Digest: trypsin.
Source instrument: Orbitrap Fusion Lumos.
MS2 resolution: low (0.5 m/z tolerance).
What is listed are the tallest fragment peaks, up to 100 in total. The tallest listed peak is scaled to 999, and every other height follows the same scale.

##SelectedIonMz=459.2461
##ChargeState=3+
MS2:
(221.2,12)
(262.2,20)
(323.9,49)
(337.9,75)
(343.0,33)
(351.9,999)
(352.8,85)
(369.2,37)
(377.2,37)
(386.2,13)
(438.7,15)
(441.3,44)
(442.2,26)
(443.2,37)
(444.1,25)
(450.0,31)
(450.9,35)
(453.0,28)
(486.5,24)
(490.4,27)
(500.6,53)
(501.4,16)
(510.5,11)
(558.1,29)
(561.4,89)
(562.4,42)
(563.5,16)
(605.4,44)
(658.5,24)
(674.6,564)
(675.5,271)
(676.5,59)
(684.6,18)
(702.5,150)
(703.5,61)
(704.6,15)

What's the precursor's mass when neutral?
Using (m/z − 1.00728) × 3, the mass is 1374.716 Da.

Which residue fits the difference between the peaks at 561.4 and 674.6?
Observed 113.2, residue mass 113.1, matched to leucine or isoleucine (L/I).

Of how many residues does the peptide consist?
12 residues long.

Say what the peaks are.
262.2 (y2 +SR), 490.4 (y4 +LD), 605.4 (y5 +D), 702.5 (y6 +P), 351.9 (y6^2), 561.4 (b5), 674.6 (b6 +L), 337.9 (b6^2), 500.6 (b9^2 +PDL), 558.1 (b10^2 +D), 562.4 (b5 isotope), 675.5 (b6 isotope), 703.5 (y6 isotope)

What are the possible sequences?
KVEFGLPDLDSR
P(correct): 99%

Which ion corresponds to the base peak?
The ion y6^2 gives the peak at m/z 351.9; it corresponds to the last 6 residues (PDLDSR), charge 2+.

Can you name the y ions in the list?
y2, y4, y5 and y6.

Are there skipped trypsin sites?
1 missed: after K1.

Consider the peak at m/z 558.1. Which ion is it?
What appears at m/z 558.1 is b10^2, namely the first 10 residues (KVEFGLPDLD), charge 2+.